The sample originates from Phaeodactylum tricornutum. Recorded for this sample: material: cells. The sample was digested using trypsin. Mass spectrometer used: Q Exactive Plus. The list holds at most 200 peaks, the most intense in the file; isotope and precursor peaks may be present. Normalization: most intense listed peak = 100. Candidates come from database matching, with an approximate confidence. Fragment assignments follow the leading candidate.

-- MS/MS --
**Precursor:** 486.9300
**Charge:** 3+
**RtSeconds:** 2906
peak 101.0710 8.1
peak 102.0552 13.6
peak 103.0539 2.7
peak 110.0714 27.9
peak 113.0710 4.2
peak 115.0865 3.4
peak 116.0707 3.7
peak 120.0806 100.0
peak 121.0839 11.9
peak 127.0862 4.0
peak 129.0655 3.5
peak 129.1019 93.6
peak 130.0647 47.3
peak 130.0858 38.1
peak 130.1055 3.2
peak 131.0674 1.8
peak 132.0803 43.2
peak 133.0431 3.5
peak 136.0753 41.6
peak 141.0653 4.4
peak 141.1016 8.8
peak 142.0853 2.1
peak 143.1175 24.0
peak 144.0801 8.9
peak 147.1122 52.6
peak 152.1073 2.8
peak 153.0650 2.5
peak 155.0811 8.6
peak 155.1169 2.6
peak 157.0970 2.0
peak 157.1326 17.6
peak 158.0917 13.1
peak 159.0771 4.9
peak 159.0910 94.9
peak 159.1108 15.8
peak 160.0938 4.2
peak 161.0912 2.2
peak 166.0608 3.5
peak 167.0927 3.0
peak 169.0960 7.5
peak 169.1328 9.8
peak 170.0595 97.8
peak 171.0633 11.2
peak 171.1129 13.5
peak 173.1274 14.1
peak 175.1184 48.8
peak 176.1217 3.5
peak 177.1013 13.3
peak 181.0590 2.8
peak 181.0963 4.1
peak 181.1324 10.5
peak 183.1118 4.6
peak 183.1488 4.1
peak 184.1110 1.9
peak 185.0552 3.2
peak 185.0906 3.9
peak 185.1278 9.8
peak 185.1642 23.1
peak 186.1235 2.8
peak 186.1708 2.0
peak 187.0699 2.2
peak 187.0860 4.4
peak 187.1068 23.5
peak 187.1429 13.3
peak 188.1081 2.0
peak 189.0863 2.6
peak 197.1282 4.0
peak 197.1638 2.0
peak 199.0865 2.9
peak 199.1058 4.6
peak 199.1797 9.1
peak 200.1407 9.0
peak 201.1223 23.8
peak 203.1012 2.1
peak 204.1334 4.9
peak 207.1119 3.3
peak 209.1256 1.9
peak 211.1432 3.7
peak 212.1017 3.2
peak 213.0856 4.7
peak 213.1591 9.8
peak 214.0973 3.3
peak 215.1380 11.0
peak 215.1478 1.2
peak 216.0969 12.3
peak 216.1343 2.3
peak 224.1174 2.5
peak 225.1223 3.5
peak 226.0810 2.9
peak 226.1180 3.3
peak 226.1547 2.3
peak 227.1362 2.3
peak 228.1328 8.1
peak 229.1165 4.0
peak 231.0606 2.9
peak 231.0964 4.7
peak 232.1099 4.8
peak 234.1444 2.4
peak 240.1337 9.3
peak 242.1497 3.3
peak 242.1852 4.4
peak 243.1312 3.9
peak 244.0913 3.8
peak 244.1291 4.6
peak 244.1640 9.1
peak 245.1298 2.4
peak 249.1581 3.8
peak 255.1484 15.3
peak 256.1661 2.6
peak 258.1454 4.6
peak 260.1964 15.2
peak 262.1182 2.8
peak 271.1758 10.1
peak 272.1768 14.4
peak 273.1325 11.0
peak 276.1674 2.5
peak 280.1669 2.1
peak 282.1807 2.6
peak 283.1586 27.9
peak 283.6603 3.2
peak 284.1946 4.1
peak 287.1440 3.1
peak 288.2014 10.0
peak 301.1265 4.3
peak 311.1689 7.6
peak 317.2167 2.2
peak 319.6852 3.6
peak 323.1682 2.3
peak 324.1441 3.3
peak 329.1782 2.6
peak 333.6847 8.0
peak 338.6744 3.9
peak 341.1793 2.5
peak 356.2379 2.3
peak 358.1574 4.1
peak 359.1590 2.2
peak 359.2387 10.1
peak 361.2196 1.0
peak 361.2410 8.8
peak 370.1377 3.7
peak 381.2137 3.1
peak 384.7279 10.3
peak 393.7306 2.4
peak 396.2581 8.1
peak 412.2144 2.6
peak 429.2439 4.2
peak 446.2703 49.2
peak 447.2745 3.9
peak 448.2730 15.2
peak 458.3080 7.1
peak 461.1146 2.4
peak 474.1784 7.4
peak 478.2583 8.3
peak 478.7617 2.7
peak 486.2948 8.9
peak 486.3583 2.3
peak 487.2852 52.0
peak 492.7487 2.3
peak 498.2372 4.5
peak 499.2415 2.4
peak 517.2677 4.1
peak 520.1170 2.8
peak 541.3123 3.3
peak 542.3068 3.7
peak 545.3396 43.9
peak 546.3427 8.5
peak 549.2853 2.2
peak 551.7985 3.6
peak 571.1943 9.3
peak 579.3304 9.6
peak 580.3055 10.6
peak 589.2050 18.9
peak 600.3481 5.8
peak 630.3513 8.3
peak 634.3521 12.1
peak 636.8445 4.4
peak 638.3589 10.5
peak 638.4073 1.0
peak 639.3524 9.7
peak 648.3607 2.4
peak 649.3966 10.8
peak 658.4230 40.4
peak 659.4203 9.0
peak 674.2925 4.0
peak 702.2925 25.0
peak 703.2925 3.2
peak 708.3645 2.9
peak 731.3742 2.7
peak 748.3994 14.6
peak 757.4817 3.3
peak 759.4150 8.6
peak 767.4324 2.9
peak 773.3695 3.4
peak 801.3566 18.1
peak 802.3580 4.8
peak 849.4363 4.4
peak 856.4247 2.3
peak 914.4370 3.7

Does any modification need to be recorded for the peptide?
No, none.

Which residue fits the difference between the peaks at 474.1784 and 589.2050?
Subtraction gives 115.0266, which matches the residue mass of aspartate (D) (115.0269).

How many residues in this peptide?
The peptide has 13 residues.

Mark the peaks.
175.12  y1
288.20  y2
359.24  y3
446.27  y4
545.34  y5
658.42  y6
757.48  y7
244.13  b2
474.18  b4
589.21  b5
702.29  b6
801.36  b7
914.44  b8
158.09  y1-NH3
271.18  y2-NH3
429.24  y4-NH3
542.31  y10-NH3(2+)
226.12  b2-H2O
571.19  b5-H2O
216.13  a2
674.29  a6
773.37  a7
176.12  y1 13C
447.27  y4 13C
546.34  y5 13C
659.42  y6 13C
703.29  b6 13C
802.36  b7 13C

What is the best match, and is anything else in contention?
#1 KDDDDIVIVSALR | 0.99

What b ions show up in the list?
b2, b4, b5, b6, b7 and b8.